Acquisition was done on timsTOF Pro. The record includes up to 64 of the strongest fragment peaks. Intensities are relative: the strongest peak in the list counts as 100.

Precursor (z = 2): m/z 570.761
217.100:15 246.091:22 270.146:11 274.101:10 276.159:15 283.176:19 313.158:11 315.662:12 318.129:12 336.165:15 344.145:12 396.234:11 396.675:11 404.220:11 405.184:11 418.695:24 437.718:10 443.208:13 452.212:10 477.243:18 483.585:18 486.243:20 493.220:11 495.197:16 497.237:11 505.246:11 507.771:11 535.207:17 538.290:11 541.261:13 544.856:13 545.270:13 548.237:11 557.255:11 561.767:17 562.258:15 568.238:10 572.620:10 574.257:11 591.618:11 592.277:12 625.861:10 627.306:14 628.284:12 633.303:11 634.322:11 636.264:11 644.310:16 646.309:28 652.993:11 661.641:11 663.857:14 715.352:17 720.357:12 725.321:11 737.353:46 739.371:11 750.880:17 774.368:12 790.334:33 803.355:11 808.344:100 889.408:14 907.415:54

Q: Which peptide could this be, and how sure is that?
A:
* FNSKDSEVQS | 99%

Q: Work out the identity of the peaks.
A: b4 at 477.243; y9^2+ at 497.237; parent-18^2+ at 561.767; parent-17^2+ at 562.258; b5-18 at 574.257; b5 at 592.277; y7-18 at 774.368; b7-18 at 790.334; b7 at 808.344; b8-18 at 889.408; b8 at 907.415

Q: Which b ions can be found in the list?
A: b4, b5, b7 and b8.

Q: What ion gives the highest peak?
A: Assignment for m/z 808.344: b7, i.e. the first 7 residues (FNSKDSE), charge 1+.

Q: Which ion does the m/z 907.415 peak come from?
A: m/z 907.415 is identified as b8, representing the first 8 residues (FNSKDSEV), charge 1+.

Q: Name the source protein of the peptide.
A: Myosin-9 isoform X1 (LOC101513296, A0A3Q7YFX4, Cicer arietinum), residues 807 to 816 (not unique: other genes encoding it, 1).